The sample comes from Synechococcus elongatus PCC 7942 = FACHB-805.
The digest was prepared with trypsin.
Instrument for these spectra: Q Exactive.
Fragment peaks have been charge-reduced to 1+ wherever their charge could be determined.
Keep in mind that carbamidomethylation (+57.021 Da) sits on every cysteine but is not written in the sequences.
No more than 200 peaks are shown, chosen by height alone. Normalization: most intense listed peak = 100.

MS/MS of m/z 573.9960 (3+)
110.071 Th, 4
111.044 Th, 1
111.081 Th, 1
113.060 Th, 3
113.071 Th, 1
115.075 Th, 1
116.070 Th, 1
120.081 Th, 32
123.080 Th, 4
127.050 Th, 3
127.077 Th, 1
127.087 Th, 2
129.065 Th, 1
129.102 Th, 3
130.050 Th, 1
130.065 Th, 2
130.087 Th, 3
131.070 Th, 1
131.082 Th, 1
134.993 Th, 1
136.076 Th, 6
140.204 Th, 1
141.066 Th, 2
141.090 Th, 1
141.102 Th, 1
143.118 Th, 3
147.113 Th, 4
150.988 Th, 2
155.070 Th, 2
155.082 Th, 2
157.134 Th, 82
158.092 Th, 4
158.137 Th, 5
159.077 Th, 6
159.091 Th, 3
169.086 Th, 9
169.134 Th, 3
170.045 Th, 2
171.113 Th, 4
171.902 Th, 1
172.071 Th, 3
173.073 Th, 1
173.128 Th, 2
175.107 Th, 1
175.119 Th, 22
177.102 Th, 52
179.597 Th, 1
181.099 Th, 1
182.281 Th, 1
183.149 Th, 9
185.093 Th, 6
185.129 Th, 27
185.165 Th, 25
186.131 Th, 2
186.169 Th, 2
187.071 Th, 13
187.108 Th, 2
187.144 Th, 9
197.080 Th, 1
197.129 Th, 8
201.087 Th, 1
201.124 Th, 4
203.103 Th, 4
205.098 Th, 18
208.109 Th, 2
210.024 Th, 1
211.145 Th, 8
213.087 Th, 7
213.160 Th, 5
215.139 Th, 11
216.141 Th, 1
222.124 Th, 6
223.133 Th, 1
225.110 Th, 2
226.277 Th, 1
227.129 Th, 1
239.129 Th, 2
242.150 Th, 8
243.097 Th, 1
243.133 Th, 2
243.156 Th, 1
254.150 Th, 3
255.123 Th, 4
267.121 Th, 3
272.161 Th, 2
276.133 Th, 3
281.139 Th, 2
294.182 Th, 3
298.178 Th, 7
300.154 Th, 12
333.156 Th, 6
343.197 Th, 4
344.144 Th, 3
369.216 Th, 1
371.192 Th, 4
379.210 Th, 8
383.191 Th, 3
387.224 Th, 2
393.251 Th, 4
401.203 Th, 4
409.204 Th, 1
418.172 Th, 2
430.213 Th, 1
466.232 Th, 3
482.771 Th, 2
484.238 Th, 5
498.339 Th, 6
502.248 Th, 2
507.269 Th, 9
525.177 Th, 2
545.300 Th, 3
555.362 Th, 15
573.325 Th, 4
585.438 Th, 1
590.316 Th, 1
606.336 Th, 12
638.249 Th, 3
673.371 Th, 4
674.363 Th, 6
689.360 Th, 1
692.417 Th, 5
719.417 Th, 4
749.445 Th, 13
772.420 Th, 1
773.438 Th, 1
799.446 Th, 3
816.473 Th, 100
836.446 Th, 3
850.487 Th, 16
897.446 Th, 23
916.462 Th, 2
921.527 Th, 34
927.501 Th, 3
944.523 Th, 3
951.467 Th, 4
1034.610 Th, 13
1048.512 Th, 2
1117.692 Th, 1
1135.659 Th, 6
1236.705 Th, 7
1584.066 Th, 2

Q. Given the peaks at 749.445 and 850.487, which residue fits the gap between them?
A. The spacing comes out at 101.042. That corresponds to threonine (T), residue mass 101.048.

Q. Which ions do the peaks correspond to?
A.
* 175.12 = y1
* 498.34 = y4
* 555.36 = y5
* 692.42 = y6
* 749.45 = y7
* 850.49 = y8
* 921.53 = y9
* 1034.61 = y10
* 1135.66 = y11
* 1236.71 = y12
* 185.13 = b2
* 242.15 = b3
* 371.19 = b4
* 799.45 = b8
* 773.44 = b16^2
* 158.09 = y1-NH3
* 157.13 = a2
* 343.20 = a4
* 127.09 = internal GP-CO
* 131.08 = internal TG-CO
* 141.07 = internal TG-H2O
* 143.12 = internal LG-CO
* 155.08 = internal GP
* 159.08 = internal TG
* 171.11 = internal LG
* 175.11 = internal TT-CO
* 183.15 = internal PL-CO
* 185.09 = internal TT-H2O
* 187.07 = internal GE
* 187.14 = internal IT-CO
* 197.13 = internal IT-H2O
* 203.10 = internal TT
* 211.15 = internal PL
* 215.14 = internal IT
* 243.13 = internal EI
* 300.15 = internal LGE
* 387.22 = internal TTIA
* 401.20 = internal GEIT
* 110.07 = imm H
* 158.14 = a2 isotope
* 186.13 = b2 isotope
* 216.14 = internal IT isotope
* 243.16 = b3 isotope

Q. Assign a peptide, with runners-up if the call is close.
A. {"ALGEITTIATGHGPLLR": "high"}

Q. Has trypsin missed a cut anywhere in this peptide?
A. Missed sites: 0.

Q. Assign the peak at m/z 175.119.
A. For m/z 175.119, the assignment is y1: the last residue (R), charge 1+.

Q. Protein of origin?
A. Flavoprotein (Synpcc7942_1809, Q31M80), residues 223 to 239 (shared; other genes: 1).

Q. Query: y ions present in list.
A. y1, y4, y5, y6, y7, y8, y9, y10, y11 and y12.